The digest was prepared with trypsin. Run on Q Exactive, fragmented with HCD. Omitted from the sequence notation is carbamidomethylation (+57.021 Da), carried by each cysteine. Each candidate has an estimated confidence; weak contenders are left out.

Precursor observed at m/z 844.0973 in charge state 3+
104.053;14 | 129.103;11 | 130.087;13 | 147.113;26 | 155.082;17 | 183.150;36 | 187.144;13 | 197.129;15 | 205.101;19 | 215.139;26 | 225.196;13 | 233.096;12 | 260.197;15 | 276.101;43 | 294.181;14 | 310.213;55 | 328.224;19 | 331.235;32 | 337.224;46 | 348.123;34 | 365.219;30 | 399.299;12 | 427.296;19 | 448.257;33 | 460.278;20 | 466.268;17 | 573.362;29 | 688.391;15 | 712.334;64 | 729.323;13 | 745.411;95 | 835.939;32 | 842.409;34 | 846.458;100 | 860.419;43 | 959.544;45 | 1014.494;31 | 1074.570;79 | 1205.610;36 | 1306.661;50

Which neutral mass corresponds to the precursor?
2529.270 Da [(m/z − 1.00728) × 3].

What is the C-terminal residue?
Residue: lysine (K).

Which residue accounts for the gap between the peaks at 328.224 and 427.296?
A residue mass of 99.068, that of valine (V), matches the observed gap of 99.072.

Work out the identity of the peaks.
104.053 immonium M; 129.103 y1-H2O; 130.087 y1-NH3; 147.113 y1; 155.082 internal PG; 187.144 a2; 197.129 b2-H2O; 205.101 internal TM-CO; 215.139 b2; 233.096 internal TM; 260.197 y2; 310.213 b3-H2O; 328.224 b3; 331.235 y3; 348.123 internal TMD; 365.219 internal PGPI; 399.299 a4; 427.296 b4; 460.278 y4; 466.268 internal PGPIT; 573.362 y5; 688.391 y6; 745.411 y7; 835.939 y16^2; 842.409 b8-H2O; 846.458 y8; 860.419 b8; 959.544 y9; 1014.494 b10; 1074.570 y10; 1205.610 y11; 1306.661 y12

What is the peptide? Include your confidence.
LTLVCDSAPGPITMDLTGDLEALK
Conf.: confident, 99%
Next best: n/a

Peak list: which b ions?
b2, b3, b4, b8 and b10.

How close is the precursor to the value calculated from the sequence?
The m/z calculates to 844.0975, so the error is -0.2 ppm.

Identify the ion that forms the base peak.
m/z 846.458 = y8; the last 8 residues (TGDLEALK), charge 1+.